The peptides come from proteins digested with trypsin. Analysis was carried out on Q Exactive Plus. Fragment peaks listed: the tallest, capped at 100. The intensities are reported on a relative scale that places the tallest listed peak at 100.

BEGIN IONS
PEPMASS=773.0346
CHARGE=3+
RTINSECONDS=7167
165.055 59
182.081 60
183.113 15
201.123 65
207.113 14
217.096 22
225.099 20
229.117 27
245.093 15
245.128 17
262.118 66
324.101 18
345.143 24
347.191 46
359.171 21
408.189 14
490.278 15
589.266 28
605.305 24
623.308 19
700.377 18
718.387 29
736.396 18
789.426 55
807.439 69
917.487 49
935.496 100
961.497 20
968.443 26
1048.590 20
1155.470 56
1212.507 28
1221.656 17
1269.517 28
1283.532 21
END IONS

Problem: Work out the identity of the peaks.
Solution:
182.081,y1
201.123,a2
225.099,internal HS
229.117,b2
245.128,internal PF
345.143,y2
408.189,internal PFY
589.266,y4
605.305,b6-H2O
623.308,b6
718.387,b7-H2O
736.396,b7
789.426,b8-H2O
807.439,b8
917.487,b9-H2O
935.496,b9
1048.590,b10
1155.470,y9
1269.517,y10

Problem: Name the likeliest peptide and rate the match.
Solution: EVLGHSIAQLNAENDHPFYY
Confidence: secure